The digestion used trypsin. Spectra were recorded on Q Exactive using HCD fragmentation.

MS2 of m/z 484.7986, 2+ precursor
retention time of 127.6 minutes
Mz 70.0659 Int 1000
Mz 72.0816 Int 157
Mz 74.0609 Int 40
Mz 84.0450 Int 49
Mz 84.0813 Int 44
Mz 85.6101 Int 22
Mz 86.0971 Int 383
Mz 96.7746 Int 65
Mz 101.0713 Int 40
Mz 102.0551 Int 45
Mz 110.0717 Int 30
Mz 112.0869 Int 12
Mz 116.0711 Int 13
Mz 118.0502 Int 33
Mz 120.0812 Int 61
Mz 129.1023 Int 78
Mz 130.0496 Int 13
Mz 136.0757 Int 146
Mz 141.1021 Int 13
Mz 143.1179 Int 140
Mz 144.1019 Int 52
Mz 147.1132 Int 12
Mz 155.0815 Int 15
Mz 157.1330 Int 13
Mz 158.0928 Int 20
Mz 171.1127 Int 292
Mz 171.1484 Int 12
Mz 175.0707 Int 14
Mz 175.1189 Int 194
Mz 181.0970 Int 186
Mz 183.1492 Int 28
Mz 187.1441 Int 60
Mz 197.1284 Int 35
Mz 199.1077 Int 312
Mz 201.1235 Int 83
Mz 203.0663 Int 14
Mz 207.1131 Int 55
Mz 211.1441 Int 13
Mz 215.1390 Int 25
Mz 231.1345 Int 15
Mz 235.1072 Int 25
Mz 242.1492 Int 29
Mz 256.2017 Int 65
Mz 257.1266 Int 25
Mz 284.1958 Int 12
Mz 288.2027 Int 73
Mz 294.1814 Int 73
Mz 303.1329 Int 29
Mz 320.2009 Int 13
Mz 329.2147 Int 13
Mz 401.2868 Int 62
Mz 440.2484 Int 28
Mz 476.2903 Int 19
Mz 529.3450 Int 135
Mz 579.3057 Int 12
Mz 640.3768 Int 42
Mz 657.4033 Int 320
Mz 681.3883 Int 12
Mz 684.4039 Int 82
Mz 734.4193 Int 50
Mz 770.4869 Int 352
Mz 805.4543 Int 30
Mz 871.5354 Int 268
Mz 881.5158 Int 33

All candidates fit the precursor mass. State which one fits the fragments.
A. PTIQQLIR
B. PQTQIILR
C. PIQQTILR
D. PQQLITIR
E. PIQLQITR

A, which is PTIQQLIR. Compare the matched b and y ions: 10 for A, 5 for B, 6 for C, 4 for D and 3 for E.

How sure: high
Marked peaks:
y1: 175.1189
y2: 288.2027
y3: 401.2868
y4: 529.3450
y5: 657.4033
y6: 770.4869
y7: 871.5354
b2: 199.1077
b4: 440.2484
b6: 681.3883
y1-NH3: 158.0928
y5-NH3: 640.3768
b2-H2O: 181.0970
b3-H2O: 294.1814
a2: 171.1127
a3: 284.1958
internal-TI-CO: 187.1441
internal-TI-H2O: 197.1284
internal-TI: 215.1390
internal-IQ: 242.1492
internal-QQ: 257.1266
immonium P: 70.0659
immonium T: 74.0609
immonium Q-NH3: 84.0450
immonium L/I: 86.0971
immonium Q: 101.0713
immonium R-NH3: 112.0869